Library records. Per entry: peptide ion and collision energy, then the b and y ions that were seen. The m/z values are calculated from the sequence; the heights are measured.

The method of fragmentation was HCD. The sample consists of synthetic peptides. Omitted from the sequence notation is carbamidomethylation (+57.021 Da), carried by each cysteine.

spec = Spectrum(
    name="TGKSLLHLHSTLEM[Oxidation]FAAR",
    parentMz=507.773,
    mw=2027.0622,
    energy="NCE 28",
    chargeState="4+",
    peak_list={159.08: (2, "b2"), 175.12: (10, "y1"), 232.63: (5, "y4++"), 246.16: (26, "y2"), 287.17: (2, "b3"), 306.15: (14, "y5++"), 317.19: (63, "y3"), 358.87: (2, "b10+++"), 369.22: (4, "b7++"), 370.67: (2, "y6++"), 374.20: (2, "b4"), 392.56: (5, "b11+++"), 427.22: (2, "y7++"), 430.25: (2, "b12+++"), 464.26: (100, "y4"), 473.26: (22, "b13+++"), 494.29: (13, "b9++"), 522.28: (22, "b14+++"), 537.81: (8, "b10++"), 552.30: (10, "y14+++"), 588.33: (36, "b11++"), 600.37: (5, "b6"), 611.30: (29, "y5"), 644.87: (40, "b12++"), 709.39: (56, "b13++"), 714.86: (2, "y12++"), 737.43: (5, "b7"), 740.34: (11, "y6"), 782.91: (20, "b14++"), 850.51: (3, "b8"), 871.46: (2, "y15++"), 987.57: (4, "b9")}
)

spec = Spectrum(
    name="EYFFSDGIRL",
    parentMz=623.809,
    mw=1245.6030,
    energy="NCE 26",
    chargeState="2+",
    peak_list={132.10: (2, "y1"), 288.20: (12, "y2"), 293.11: (38, "b2"), 404.22: (4, "y7++"), 440.18: (13, "b3"), 458.31: (25, "y4"), 477.76: (5, "y8++"), 573.34: (25, "y5"), 660.37: (100, "y6"), 807.44: (92, "y7"), 954.50: (69, "y8"), 1117.57: (3, "y9")}
)

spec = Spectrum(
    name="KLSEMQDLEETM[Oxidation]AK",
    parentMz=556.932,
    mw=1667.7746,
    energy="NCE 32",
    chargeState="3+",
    peak_list={147.11: (7, "y1"), 218.15: (10, "y2"), 242.19: (7, "b2"), 329.22: (4, "b3"), 359.18: (4, "b6++"), 365.19: (9, "y3"), 416.70: (5, "b7++"), 419.20: (2, "y7++"), 458.26: (20, "b4"), 466.23: (28, "y4"), 589.30: (29, "b5"), 595.28: (54, "y5"), 717.36: (11, "b6"), 724.32: (73, "y6"), 726.32: (5, "b12++"), 832.39: (100, "b7"), 837.40: (13, "y7"), 945.47: (13, "b8"), 952.43: (13, "y8"), 1074.51: (3, "b9")}
)

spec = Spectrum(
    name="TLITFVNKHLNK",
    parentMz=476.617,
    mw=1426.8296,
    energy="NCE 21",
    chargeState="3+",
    peak_list={147.11: (1, "y1"), 215.14: (20, "b2"), 261.16: (1, "y2"), 328.22: (2, "b3"), 426.76: (1, "y7++"), 429.27: (1, "b4"), 459.28: (9, "b8++"), 500.29: (5, "y8++"), 511.30: (1, "y4"), 550.81: (23, "y9++"), 584.35: (1, "b10++"), 607.36: (100, "y10++"), 641.37: (1, "b11++"), 663.90: (5, "y11++"), 753.44: (1, "y6"), 852.51: (1, "y7"), 999.57: (1, "y8")}
)

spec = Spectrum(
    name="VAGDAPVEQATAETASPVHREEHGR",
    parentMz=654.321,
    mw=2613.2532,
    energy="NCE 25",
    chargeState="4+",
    peak_list={171.11: (39, "b2"), 228.13: (8, "b3"), 343.16: (15, "b4"), 414.20: (17, "b5"), 459.23: (5, "y12+++"), 502.25: (6, "y13+++"), 511.25: (17, "b6"), 558.79: (11, "y9++"), 559.61: (7, "y15+++"), 602.30: (21, "y10++"), 610.32: (10, "b7"), 637.82: (23, "y11++"), 663.33: (6, "b20+++"), 688.34: (42, "y12++"), 734.36: (100, "y20+++"), 739.36: (9, "b8"), 752.87: (50, "y13++"), 758.04: (23, "y21+++"), 788.38: (36, "y14++"), 815.39: (29, "y23+++"), 838.91: (34, "y15++"), 839.07: (14, "y24+++"), 867.42: (18, "b9"), 874.43: (28, "y16++"), 938.46: (14, "y17++"), 938.46: (14, "b10"), 1002.98: (8, "y18++"), 1101.04: (9, "y20++")}
)

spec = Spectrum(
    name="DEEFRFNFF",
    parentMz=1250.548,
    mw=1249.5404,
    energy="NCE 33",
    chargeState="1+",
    peak_list={166.09: (1, "y1"), 245.08: (33, "b2"), 313.15: (12, "y2"), 374.12: (61, "b3"), 427.20: (2, "y3"), 521.19: (14, "b4"), 574.27: (3, "y4"), 677.29: (43, "b5"), 730.37: (18, "y5"), 824.36: (8, "b6"), 877.44: (100, "y6"), 938.40: (11, "b7"), 1006.48: (35, "y7"), 1085.47: (12, "b8"), 1135.52: (97, "y8")}
)

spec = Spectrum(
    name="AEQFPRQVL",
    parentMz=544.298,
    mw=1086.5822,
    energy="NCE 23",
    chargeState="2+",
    peak_list={132.10: (10, "y1"), 201.09: (33, "b2"), 231.17: (5, "y2"), 306.70: (1, "y5++"), 329.15: (52, "b3"), 359.23: (1, "y3"), 365.19: (1, "b6++"), 380.23: (1, "y6++"), 429.22: (17, "b7++"), 444.26: (31, "y7++"), 476.21: (20, "b4"), 478.75: (27, "b8++"), 508.78: (3, "y8++"), 515.33: (6, "y4"), 573.27: (2, "b5"), 612.38: (100, "y5"), 729.37: (3, "b6"), 759.45: (58, "y6"), 857.43: (17, "b7"), 887.51: (38, "y7"), 956.49: (12, "b8"), 1016.55: (1, "y8")}
)

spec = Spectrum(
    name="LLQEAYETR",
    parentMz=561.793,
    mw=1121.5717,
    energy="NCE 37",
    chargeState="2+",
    peak_list={175.12: (20, "y1"), 227.18: (23, "b2"), 276.17: (69, "y2"), 284.64: (4, "y4++"), 320.16: (2, "y5++"), 355.23: (6, "b3"), 405.21: (31, "y3"), 448.71: (1, "y7++"), 484.28: (2, "b4"), 555.31: (1, "b5"), 568.27: (40, "y4"), 639.31: (79, "y5"), 768.35: (89, "y6"), 896.41: (100, "y7"), 1009.49: (16, "y8")}
)

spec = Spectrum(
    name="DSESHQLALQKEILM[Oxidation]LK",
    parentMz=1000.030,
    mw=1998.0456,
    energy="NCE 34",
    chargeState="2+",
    peak_list={147.11: (60, "y1"), 203.07: (11, "b2"), 260.20: (32, "y2"), 407.23: (54, "y3"), 520.32: (34, "y4"), 556.20: (55, "b5"), 633.40: (15, "y5"), 683.83: (34, "b12++"), 684.26: (100, "b6"), 740.38: (17, "b13++"), 790.96: (28, "y13++"), 796.92: (28, "b14++"), 797.34: (74, "b7"), 868.38: (61, "b8"), 942.52: (21, "y16++"), 981.46: (59, "b9"), 1109.52: (26, "b10"), 1315.80: (17, "y11")}
)

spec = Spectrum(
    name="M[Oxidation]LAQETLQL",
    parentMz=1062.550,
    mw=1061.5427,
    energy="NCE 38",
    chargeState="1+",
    peak_list={132.10: (1, "y1"), 260.16: (5, "y2"), 261.13: (100, "b2"), 332.16: (68, "b3"), 460.22: (10, "b4"), 589.27: (6, "b5"), 690.31: (2, "b6")}
)

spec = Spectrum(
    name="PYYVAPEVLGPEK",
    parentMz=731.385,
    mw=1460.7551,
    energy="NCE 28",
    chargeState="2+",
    peak_list={147.11: (5, "y1"), 261.12: (86, "b2"), 373.21: (7, "y3"), 424.19: (79, "b3"), 430.23: (19, "y4"), 434.74: (2, "y8++"), 470.26: (6, "y9++"), 523.26: (31, "b4"), 543.31: (11, "y5"), 594.29: (29, "b5"), 601.33: (2, "y11++"), 642.38: (6, "y6"), 682.86: (2, "y12++"), 771.42: (3, "y7"), 868.48: (100, "y8"), 919.46: (4, "b8"), 939.51: (74, "y9"), 1032.54: (2, "b9"), 1038.58: (42, "y10"), 1201.65: (60, "y11"), 1364.71: (11, "y12")}
)

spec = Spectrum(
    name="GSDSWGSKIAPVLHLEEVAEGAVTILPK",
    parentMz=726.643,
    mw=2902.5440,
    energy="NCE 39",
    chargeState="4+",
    peak_list={145.06: (4, "b2"), 147.11: (17, "y1"), 244.17: (100, "y2"), 286.19: (1, "y5++"), 335.73: (3, "y6++"), 347.12: (7, "b4"), 357.25: (27, "y3"), 470.33: (11, "y4"), 533.20: (4, "b5"), 571.38: (33, "y5"), 590.22: (1, "b6"), 670.45: (16, "y6"), 677.25: (2, "b7"), 718.37: (15, "b14++"), 741.49: (4, "y7"), 774.91: (10, "b15++"), 798.51: (16, "y8"), 805.35: (3, "b8"), 839.43: (13, "b16++"), 903.95: (27, "b17++"), 909.52: (6, "y17++"), 918.43: (6, "b9"), 927.55: (4, "y9"), 953.49: (12, "b18++"), 989.01: (6, "b19++"), 998.59: (2, "y10"), 1053.53: (2, "b20++"), 1082.04: (2, "b21++"), 1117.56: (2, "b22++"), 1185.59: (3, "b12"), 1298.67: (10, "b13"), 1435.73: (2, "b14")}
)